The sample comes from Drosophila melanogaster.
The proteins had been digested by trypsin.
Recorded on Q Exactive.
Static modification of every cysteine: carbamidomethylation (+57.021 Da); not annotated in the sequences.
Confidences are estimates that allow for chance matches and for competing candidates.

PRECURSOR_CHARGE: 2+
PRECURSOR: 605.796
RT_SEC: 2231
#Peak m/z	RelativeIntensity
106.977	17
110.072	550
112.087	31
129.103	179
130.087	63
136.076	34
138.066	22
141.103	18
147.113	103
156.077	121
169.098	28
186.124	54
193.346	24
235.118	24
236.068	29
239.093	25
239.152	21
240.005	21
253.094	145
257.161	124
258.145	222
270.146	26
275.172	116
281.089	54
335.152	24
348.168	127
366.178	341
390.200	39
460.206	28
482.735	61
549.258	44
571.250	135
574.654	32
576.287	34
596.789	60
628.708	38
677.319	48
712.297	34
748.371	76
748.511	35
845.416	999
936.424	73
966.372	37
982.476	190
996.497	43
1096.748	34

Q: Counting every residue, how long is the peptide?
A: Residue count: 10.

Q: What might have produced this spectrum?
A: IDHPATWDQK
Confidence: confident, 99%
Runners-up: nothing close

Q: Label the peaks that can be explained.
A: 110.072 immonium H; 129.103 y1-H2O; 130.087 y1-NH3; 141.103 internal-PA-CO; 147.113 y1; 169.098 internal-PA; 235.118 internal-HP; 253.094 internal-DH; 257.161 y2-H2O; 258.145 y2-NH3; 270.146 internal-PAT; 275.172 y2; 348.168 b3-H2O; 366.178 b3; 390.200 y3; 482.735 y8-H2O 2+; 549.258 y9 2+; 571.250 internal-PATWD; 596.789 prec-H2O 2+; 748.371 y6; 845.416 y7; 936.424 b8; 982.476 y8

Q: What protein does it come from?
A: GH26702p (CG4669, Q961F4), residues 352 to 361 (other genes whose proteins hold it: 1).

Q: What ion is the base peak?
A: The peak at m/z 845.416 belongs to y7, i.e. the last 7 residues (PATWDQK), charge 1+.

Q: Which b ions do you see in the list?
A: b3 and b8.